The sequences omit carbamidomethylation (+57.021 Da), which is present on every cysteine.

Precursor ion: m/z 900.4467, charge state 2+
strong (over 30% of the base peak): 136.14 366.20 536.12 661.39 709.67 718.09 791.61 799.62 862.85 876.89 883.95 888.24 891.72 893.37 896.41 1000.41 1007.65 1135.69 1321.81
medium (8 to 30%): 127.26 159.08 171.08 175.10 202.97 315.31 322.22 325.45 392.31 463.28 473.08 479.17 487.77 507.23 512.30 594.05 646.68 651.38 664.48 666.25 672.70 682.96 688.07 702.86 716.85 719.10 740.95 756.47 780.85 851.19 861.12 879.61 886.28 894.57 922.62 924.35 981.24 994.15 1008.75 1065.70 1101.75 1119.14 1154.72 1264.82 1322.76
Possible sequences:
  AMYLWQNNKDTLFR	confident
PTMs: none | Monoisotopic mass: 1798.8825 Da | Matched intensity: 45% | Bonds covered: 9 of 13 | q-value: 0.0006
Peaks accounted for:
136.14 → imm(Y)
159.08 → imm(W)
175.10 → y1 or a2
202.97 → b2
322.22 → y2
366.20 → b3
479.17 → b4
536.12 → y4
651.38 → y5
661.39 → y10 2+
718.09 → y11 2+
799.62 → y12 2+
891.72 → parent-H2O 2+
893.37 → y7
894.57 → y7 M+1
1007.65 → y8
1008.75 → y8 M+1
1135.69 → y9
1264.82 → b10
1321.81 → y10
1322.76 → y10 M+1

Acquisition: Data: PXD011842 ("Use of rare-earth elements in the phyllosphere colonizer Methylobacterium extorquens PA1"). Species: Methylorubrum extorquens PA1. The protein sample was treated with trypsin for digestion. The peptide ions were fragmented by HCD; the mass spectrometer was Orbitrap Fusion. Fragment m/z values are accurate only to about 0.5.